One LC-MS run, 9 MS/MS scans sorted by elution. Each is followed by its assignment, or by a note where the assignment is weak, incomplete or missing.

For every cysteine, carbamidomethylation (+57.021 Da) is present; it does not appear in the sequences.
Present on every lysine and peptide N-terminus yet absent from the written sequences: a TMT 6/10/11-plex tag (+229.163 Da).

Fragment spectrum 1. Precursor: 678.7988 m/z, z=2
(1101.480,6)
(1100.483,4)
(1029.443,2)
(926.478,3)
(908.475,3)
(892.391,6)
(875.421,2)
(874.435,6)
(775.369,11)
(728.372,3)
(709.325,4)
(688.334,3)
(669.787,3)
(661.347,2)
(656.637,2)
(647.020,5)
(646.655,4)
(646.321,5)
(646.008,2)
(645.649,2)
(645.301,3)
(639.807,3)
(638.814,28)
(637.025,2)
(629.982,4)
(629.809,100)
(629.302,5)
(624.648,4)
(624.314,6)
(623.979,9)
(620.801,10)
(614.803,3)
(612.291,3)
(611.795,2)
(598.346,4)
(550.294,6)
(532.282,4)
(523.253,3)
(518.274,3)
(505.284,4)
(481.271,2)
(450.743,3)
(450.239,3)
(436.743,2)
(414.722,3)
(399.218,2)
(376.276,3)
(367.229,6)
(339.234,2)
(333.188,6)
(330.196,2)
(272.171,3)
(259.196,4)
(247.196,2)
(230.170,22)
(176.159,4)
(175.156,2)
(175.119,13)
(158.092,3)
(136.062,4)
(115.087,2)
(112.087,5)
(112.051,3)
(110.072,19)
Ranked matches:
* HNS(ph)WSSSSR [0.99]
Calculated mass: 1355.5822 Da; Mass error: +0.6 ppm; Cleavages seen: 5 of 8; Observed mass: 1355.583 Da
Assignments: 629.809 [prec-H3PO4²⁺] | 230.170 [tag ion] | 110.072 [imm H] | 175.119 [y1] | 367.229 [b1] | 892.391 [y8-H3PO4] | 550.294 [b3-H3PO4] | 112.087 [imm R-NH3] | 709.325 [y6] | 523.253 [y5] | 669.787 [prec-H2O²⁺] | 158.092 [y1-NH3] | 481.271 [b2] | 339.234 [a1]

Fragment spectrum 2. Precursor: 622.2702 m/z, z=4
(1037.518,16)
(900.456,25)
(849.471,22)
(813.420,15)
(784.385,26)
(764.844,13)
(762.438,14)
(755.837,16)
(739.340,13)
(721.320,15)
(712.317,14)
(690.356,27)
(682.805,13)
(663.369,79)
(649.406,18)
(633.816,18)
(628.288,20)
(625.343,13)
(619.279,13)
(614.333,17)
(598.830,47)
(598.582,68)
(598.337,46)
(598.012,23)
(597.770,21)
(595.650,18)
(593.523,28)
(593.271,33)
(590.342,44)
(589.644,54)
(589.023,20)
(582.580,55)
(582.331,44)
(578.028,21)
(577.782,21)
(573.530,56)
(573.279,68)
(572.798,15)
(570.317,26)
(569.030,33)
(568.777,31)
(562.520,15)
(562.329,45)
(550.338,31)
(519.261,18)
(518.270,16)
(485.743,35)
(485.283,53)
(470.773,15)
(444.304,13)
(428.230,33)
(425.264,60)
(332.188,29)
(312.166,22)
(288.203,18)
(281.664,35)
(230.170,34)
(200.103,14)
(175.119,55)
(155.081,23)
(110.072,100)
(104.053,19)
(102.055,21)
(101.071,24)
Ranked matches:
* REEQT(ph)DTS(ph)DGESVTHHIR [0.65]
* REEQT(ph)DT(ph)SDGESVTHHIR [0.35]
Observed mass: 2485.052 Da
Assignments (top candidate): 110.072 [imm H] | 663.369 [y5] | 425.264 [y3] | 175.119 [y1] | 281.664 [y4²⁺] | 485.743 [b6-H3PO4²⁺] | 230.170 [tag ion] | 428.230 [b5-H3PO4²⁺] | 332.188 [y5²⁺] | 101.071 [imm Q] | 849.471 [y7] | 597.770 [prec-H3PO4⁴⁺] | 102.055 [imm E] | 288.203 [y2] | 518.270 [y9²⁺] | 762.438 [y6]

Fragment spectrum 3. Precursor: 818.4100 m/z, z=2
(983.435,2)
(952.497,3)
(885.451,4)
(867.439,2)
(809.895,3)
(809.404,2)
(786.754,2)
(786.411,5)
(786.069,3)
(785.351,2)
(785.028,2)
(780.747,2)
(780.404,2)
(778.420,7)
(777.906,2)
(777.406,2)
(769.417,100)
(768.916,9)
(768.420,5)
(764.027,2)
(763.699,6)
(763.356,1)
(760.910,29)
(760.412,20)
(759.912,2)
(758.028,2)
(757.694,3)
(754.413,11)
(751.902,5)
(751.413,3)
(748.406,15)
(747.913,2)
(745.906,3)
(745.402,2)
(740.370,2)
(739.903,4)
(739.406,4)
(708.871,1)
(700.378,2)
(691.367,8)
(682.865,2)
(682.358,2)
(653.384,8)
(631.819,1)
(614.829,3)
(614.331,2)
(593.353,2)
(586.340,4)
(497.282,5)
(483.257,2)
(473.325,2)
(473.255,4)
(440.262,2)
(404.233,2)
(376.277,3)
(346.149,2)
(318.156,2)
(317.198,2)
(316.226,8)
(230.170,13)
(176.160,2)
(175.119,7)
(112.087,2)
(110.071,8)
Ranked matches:
* SSS(ph)LPSDRGPPAR [0.90]
* SSSLPS(ph)DRGPPAR [0.05]
Calculated mass: 1634.7980 Da; Mass error: +4.5 ppm; Cleavages seen: 8 of 12; Observed mass: 1634.805 Da
Assignments (top candidate): 769.417 [prec-H3PO4²⁺] | 230.170 [tag ion] | 653.384 [y6] | 175.119 [y1] | 497.282 [y5] | 768.420 [y7] | 586.340 [b4-H3PO4] | 885.451 [b7-H3PO4] | 473.255 [b3-H3PO4] | 809.895 [prec-NH3²⁺] | 952.497 [y9] | 112.087 [imm R-NH3] | 682.865 [b12-H3PO4²⁺ 13C] | 809.404 [prec-H2O²⁺] | 440.262 [y4] | 682.358 [b12-H3PO4²⁺] | 317.198 [b1] | 983.435 [b7] | 404.233 [b2] | 763.356 [b5-H2O]

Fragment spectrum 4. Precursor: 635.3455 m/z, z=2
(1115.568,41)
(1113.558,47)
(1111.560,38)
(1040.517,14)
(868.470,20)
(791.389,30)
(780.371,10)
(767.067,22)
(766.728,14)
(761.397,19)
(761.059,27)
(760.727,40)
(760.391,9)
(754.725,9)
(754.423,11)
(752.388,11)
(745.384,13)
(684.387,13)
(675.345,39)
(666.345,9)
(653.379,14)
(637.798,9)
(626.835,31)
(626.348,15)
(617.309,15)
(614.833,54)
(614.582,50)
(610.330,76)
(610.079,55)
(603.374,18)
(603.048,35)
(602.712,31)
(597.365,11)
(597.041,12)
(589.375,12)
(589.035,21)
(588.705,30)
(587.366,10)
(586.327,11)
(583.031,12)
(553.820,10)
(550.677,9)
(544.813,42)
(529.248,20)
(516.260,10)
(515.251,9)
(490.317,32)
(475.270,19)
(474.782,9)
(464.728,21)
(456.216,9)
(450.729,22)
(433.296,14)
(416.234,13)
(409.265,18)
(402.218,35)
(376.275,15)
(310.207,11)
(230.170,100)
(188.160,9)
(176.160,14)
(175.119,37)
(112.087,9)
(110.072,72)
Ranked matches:
* GDNTYGGK [0.90]
Calculated mass: 1268.6767 Da; Mass error: -0.2 ppm; Cleavages seen: 6 of 7; Observed mass: 1268.676 Da
Assignments: 230.170 [tag ion] | 402.218 [b2] | 490.317 [y3] | 626.835 [prec-NH3²⁺] | 868.470 [y6] | 376.275 [y1] | 617.309 [b4] | 433.296 [y2] | 653.379 [y4] | 754.423 [y5] | 516.260 [b3] | 780.371 [b5]

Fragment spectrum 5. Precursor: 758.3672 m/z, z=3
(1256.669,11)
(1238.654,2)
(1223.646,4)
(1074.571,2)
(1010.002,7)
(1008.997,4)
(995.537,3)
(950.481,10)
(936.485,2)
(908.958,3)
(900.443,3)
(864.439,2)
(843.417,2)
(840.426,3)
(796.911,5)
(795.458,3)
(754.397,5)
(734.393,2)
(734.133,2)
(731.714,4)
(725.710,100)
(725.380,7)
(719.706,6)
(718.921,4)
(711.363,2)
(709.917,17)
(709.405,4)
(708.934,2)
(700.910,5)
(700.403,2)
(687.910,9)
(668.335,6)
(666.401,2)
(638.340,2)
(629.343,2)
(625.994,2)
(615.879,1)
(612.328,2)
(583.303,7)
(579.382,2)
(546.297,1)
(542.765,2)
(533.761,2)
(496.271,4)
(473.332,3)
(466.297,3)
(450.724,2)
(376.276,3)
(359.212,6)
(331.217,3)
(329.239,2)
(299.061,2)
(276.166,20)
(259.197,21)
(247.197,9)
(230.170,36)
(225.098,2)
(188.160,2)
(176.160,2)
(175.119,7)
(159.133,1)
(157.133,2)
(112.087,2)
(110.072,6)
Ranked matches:
* EHSPYGPSPLGRPPS(ph)ETR [0.95]
Calculated mass: 2272.0841 Da; Mass error: -1.9 ppm; Cleavages seen: 9 of 17; Observed mass: 2272.080 Da
Assignments: 725.710 [prec-H3PO4³⁺] | 230.170 [tag ion] | 276.166 [y2] | 950.481 [b16-H3PO4²⁺] | 583.303 [b3] | 175.119 [y1] | 668.335 [y6-H3PO4] | 359.212 [b1] | 110.072 [imm H] | 796.911 [y15-H3PO4²⁺] | 754.397 [b12²⁺] | 496.271 [b2] | 908.958 [y17-H3PO4²⁺] | 840.426 [y16-H3PO4²⁺] | 331.217 [a1] | 900.443 [b6] | 843.417 [b5] | 225.098 [int. HS] | 450.724 [b6²⁺] | 533.761 [b8-H2O²⁺] | 638.340 [y12-H3PO4²⁺] | 112.087 [imm R-NH3] | 542.765 [b8²⁺] | 546.297 [y10-H3PO4²⁺]

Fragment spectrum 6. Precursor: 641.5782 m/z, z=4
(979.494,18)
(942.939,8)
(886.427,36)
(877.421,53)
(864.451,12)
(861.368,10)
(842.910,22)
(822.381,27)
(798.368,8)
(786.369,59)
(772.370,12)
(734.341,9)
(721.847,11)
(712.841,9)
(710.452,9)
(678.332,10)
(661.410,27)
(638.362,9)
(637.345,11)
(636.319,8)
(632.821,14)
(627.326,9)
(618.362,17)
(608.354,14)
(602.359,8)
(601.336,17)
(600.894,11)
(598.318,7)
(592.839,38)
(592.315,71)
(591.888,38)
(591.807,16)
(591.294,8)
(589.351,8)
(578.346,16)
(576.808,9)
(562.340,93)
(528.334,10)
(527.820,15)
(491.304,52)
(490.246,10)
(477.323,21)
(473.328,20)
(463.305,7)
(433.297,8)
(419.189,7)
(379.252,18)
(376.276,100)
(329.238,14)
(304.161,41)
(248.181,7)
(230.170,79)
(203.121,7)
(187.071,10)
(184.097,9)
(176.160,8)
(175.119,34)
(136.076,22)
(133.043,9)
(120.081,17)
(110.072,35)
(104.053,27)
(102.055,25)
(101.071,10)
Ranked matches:
* VHTVRDEECSELSMVADK [0.99]
Calculated mass: 2562.2824 Da; Mass error: +0.5 ppm; Cleavages seen: 11 of 17; Observed mass: 2562.284 Da
Assignments: 376.276 [y1] | 562.340 [y3] | 230.170 [tag ion] | 786.369 [b11²⁺] | 877.421 [b13-H2O²⁺] | 491.304 [y2] | 886.427 [b13²⁺] | 110.072 [imm H] | 104.053 [imm M] | 661.410 [y4] | 102.055 [imm E] | 842.910 [b12²⁺] | 329.238 [b1] | 721.847 [b10²⁺] | 187.071 [int. AD] | 678.332 [b9²⁺] | 712.841 [b10-H2O²⁺] | 133.043 [imm C(cam)] | 591.294 [b13³⁺] | 942.939 [b14-H2O²⁺] | 598.318 [b8²⁺]

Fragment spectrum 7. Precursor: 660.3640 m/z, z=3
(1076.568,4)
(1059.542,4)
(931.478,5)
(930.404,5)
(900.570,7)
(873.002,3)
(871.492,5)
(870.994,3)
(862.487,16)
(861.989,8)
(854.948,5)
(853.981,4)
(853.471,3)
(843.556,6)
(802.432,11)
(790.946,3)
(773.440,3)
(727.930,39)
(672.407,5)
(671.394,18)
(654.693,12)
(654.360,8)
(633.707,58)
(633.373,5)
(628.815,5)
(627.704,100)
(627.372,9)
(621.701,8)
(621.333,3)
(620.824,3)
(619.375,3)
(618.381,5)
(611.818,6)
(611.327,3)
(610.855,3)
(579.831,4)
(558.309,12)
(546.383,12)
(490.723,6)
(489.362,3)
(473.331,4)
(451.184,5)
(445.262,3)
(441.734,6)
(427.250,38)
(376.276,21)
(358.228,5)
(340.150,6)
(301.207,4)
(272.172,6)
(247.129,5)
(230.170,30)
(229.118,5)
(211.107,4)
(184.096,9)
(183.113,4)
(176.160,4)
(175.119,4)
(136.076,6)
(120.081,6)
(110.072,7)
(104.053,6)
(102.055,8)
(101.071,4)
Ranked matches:
* AGS(ph)PSRDVGPSLGLK [0.95]
Calculated mass: 1978.0654 Da; Mass error: +2.4 ppm; Cleavages seen: 9 of 14; Observed mass: 1978.070 Da
Assignments: 627.704 [prec-H3PO4³⁺] | 727.930 [y12²⁺] | 427.250 [b3-H3PO4] | 230.170 [tag ion] | 376.276 [y1] | 546.383 [y3] | 654.693 [prec-NH3³⁺] | 802.432 [y13-H2O²⁺] | 627.372 [y10-NH3²⁺] | 654.360 [prec-H2O³⁺] | 900.570 [y7] | 490.723 [b7²⁺] | 441.734 [b7-H3PO4²⁺] | 611.818 [b11-H3PO4²⁺] | 843.556 [y6] | 358.228 [b2] | 301.207 [b1] | 489.362 [y2] | 611.327 [b5-H3PO4] | 790.946 [y14-H3PO4²⁺]

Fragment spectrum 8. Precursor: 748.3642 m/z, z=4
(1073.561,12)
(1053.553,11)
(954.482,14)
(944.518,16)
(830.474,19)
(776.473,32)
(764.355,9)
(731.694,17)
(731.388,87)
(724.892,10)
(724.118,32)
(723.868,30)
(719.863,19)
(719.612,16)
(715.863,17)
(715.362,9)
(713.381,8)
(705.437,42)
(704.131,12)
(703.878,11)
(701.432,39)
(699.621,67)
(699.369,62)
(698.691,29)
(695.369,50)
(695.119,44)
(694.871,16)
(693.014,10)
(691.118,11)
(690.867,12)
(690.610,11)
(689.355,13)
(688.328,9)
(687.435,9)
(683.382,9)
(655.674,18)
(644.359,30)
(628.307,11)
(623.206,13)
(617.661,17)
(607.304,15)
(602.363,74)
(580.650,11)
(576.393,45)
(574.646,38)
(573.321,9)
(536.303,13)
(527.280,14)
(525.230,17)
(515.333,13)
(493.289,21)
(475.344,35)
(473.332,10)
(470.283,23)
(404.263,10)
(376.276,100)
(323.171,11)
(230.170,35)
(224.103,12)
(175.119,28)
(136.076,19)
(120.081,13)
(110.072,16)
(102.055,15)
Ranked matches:
* LQRPKEES(ph)S(ph)EDENEVSNILR [0.90]
Calculated mass: 2989.4201 Da; Mass error: +2.5 ppm; Cleavages seen: 8 of 19; Observed mass: 2989.428 Da
Assignments: 602.363 [y5] | 701.432 [y6] | 230.170 [tag ion] | 724.118 [prec-H3PO4⁴⁺ 13C] | 723.868 [prec-H3PO4⁴⁺] | 175.119 [y1] | 830.474 [y7] | 944.518 [y8] | 102.055 [imm E] | 515.333 [y4] | 1073.561 [y9] | 404.263 [b6³⁺]

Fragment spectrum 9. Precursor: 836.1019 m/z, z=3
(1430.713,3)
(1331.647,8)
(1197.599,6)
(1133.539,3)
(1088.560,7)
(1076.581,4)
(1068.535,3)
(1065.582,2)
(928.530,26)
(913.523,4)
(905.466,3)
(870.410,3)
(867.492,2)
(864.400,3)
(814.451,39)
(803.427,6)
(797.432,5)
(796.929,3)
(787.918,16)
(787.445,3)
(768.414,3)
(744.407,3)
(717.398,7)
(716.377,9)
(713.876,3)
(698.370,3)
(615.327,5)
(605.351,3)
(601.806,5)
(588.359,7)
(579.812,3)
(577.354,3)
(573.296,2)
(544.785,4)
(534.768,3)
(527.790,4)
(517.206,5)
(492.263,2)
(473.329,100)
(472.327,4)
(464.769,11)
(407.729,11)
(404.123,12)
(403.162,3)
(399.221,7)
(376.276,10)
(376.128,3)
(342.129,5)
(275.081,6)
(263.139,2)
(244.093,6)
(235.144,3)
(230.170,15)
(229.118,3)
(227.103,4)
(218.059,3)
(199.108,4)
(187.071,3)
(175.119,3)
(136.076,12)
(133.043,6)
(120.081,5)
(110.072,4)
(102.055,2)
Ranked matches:
* EQGATVLCGGEVYVPEDPK [0.99]
Calculated mass: 2505.2827 Da; Mass error: +0.5 ppm; Cleavages seen: 12 of 18; Observed mass: 2505.284 Da
Assignments: 473.329 [y2] | 814.451 [y5] | 928.530 [b7] | 230.170 [tag ion] | 404.123 [int. CGGE] | 136.076 [imm Y] | 407.729 [y5²⁺] | 376.276 [y1] | 716.377 [b5] | 1331.647 [b11] | 717.398 [y4] | 1088.560 [b8] | 588.359 [y3] | 133.043 [imm C(cam)] | 275.081 [int. CGG] | 244.093 [int. GGE] | 342.129 [int. PED] | 797.432 [b6-H2O] | 615.327 [b4] | 1076.581 [y7] | 913.523 [y6] | 199.108 [int. PE-CO] | 227.103 [int. PE] | 235.144 [int. VY-CO] | 1430.713 [b12] | 579.812 [y8-NH3²⁺] | 218.059 [int. CG] | 698.370 [b5-H2O] | 229.118 [int. EV] | 187.071 [int. GE] | 102.055 [imm E] | 263.139 [int. VY]

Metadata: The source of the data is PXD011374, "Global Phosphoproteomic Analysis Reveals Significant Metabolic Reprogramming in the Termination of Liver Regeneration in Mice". Species of origin: Mus musculus. Liver lysed in 8 M urea, reduced, alkylated and trypsin-digested. Peptides TMT-labelled and pooled, fractionated by high-pH reverse-phase HPLC into 12 fractions, IMAC phosphopeptide enrichment, then LC-MS/MS on a Q Exactive Plus. Conditions of this sample: material: liver; extract: phosphopeptides (IMAC enrichment). The proteins had been digested by trypsin. Data were collected with HCD fragmentation on Q Exactive Plus.